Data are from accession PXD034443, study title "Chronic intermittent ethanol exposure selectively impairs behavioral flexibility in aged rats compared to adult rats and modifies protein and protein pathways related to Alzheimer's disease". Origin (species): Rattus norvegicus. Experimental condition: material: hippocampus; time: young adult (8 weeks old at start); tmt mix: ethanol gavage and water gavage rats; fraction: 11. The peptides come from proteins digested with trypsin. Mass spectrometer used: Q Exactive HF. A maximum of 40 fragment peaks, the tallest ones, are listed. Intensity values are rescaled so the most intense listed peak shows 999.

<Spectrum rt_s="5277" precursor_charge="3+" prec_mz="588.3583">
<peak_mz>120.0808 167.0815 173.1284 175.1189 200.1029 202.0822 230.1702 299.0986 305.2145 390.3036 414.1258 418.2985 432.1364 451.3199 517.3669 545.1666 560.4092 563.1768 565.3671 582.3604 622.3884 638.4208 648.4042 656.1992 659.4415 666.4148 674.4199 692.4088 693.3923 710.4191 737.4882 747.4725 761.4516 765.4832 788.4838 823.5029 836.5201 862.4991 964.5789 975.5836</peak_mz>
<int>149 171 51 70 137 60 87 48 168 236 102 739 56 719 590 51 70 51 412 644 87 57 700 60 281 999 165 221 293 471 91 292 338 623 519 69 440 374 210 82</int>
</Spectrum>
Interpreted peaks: 175.12 y1 +R, 674.42 y6, 761.45 y7 +S, 862.50 y8 +T, 975.58 y9 +L, 418.30 b1 +[+304.2071]-L, 517.37 b2 +V, 659.44 b4 +AA, 788.48 b5 +E, 390.30 a1, 560.41 a3, 582.36 p-H2O+++, 305.21 whole tag
Proposed peptide: [+304.2071]-LVAAELTSSSVLIR (99%)
Formula: C72[13C]7H140N18[15N]2O24 | Monoisotopic mass: 1762.0525 Da | Order not shown by the fragments: S9-I13
Likely interfering peptide: [+304.2071]-IFTVAQMDDNSIQMK[+304.2071] (4+, m/z 588.07): 451.32 y1, 565.37 b2, 666.41 b3, 710.42 y3, 765.48 b4, 823.50 y4, 836.52 b5, 964.58 b6